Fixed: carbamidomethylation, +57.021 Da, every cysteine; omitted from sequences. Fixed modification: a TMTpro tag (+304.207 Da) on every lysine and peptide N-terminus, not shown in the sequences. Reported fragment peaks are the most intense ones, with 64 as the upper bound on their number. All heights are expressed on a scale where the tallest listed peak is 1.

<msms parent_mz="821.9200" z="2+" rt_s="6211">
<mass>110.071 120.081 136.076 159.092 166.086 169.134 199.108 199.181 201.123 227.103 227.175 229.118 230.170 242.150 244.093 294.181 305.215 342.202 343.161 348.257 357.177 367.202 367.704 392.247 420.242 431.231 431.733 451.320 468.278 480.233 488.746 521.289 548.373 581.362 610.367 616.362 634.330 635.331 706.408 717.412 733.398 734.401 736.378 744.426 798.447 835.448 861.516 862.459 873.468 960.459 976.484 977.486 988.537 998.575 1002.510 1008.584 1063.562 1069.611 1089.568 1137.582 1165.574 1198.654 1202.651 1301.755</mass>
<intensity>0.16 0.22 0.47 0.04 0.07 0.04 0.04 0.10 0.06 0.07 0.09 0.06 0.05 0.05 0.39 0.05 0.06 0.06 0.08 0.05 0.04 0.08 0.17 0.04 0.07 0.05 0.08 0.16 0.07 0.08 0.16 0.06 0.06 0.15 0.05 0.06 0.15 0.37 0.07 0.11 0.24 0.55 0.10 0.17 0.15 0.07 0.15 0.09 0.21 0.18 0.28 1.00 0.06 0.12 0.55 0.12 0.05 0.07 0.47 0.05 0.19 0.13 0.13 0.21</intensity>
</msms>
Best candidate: YLYEEYLQAF
Conf.: 0.99
PTMs: only the fixed ones
Chemical formula: C74[13C]7H112N12[15N]2O22
Calculated mass: 1641.8251 Da
Mass error: +0.2 ppm
Explained intensity: 23%
Bonds covered: 7 of 9
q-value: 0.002
From protein: ATP-binding cassette sub-family D member 3 (Abcd3, P16970)
Species: Rattus norvegicus
Observed mass: 1641.825 Da
Identified fragments: y1 166.086; b1 468.278; b2 581.362; b3 744.426; b4 873.468; b5 1002.510; b6 1165.574; a6 1137.582; Imm-F 120.081; Imm-Y 136.076; intact tag 305.215

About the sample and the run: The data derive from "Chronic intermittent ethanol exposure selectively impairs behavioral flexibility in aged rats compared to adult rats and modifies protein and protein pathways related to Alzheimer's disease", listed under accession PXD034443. Organism of origin: Rattus norvegicus. Experimental condition: material: hippocampus; time: young adult (8 weeks old at start); tmt mix: ethanol gavage and water gavage rats; fraction: 24. Enzyme used for proteolysis: trypsin. Spectra from Q Exactive HF.